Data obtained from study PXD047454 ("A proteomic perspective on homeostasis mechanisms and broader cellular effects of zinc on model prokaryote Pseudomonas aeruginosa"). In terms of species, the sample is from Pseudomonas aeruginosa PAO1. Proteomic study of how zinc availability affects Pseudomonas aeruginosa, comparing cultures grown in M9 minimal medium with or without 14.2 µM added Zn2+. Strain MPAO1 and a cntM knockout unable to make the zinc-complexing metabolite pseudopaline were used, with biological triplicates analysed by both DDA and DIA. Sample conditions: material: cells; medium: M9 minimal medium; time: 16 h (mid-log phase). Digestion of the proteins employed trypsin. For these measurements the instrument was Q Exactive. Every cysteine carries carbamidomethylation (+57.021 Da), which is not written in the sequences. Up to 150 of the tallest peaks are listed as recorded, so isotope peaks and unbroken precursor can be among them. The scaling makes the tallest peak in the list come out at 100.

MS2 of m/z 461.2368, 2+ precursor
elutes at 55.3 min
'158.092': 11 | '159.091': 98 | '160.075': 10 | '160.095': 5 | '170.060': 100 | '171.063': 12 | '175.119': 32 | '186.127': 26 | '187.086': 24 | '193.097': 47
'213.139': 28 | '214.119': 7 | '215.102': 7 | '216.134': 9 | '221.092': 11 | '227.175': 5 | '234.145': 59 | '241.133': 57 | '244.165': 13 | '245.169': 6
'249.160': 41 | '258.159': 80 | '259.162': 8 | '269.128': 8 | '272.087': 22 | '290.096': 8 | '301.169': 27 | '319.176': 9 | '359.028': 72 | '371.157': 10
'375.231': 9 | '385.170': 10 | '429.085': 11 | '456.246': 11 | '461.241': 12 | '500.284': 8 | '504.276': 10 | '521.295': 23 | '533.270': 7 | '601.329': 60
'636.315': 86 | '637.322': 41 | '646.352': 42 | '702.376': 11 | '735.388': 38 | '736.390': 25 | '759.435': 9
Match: WVDSSISK
P(correct): 99%
Not ruled out: none found
Formula: C41H64N10O14
Monoisotopic mass: 920.4603 Da
Bond coverage: 4 of 7
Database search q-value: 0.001
Taxon: Pseudomonas aeruginosa
Observed mass: 920.459 Da
Identified fragments: 159.091 = immonium W | 636.315 = y6 | 258.159 = a2 | 234.145 = y2 | 637.322 = y6+i | 735.388 = y7 | 736.390 = y7+i | 521.295 = y5 | 272.087 = int(DSS-H2O) | 461.241 = prec(2+) | 504.276 = y5-NH3 | 216.134 = y2-H2O | 290.096 = int(DSS) | 259.162 = a2+i | 160.095 = immonium W+i